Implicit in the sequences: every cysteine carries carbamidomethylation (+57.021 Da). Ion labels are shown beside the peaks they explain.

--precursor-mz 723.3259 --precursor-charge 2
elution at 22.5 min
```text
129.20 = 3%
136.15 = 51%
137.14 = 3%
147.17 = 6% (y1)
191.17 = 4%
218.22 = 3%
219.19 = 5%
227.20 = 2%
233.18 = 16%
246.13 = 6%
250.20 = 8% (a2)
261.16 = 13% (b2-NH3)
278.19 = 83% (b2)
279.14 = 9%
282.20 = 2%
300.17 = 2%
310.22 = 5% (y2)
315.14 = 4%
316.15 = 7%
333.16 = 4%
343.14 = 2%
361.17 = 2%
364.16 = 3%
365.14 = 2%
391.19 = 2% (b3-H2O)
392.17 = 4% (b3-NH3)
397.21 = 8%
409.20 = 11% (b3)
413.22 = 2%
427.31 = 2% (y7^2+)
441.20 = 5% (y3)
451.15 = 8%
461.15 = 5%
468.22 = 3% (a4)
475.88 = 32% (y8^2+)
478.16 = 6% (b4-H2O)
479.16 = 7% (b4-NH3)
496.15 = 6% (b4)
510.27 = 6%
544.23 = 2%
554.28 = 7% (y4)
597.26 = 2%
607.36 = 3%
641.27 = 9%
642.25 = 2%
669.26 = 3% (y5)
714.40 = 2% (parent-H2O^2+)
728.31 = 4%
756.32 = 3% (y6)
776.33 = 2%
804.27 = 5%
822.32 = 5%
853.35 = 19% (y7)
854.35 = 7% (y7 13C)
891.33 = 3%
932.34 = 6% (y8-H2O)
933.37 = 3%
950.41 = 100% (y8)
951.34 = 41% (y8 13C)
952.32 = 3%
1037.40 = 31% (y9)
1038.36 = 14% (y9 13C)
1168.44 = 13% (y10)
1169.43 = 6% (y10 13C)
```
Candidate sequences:
1) YNMSPPSDLMYK - 99%
Modified residues: none
Molecular formula: C64H96N14O20S2
Calculated monoisotopic mass: 1444.6367 Da
Error: +0.4 ppm
Bonds covered: 10 of 11
Protein's organism: Drosophila melanogaster
Neutral mass: 1444.637 Da

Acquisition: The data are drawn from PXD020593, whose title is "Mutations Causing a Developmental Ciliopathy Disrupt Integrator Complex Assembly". The study covers Drosophila melanogaster and Homo sapiens. The study identifies INTS13 germline variants in families with an oral-facial-digital ciliopathy and tests how they affect Integrator complex assembly. These runs are affinity pull-downs from nuclear extracts of S2 cells expressing tagged wild-type INTS13, the two patient-derived INTS13 variants, or INTS15, compared with control pull-downs, to identify co-purifying Integrator subunits. The peptides result from digestion with trypsin. Spectra were acquired on Orbitrap Fusion. Fragment m/z values are accurate only to about 0.5.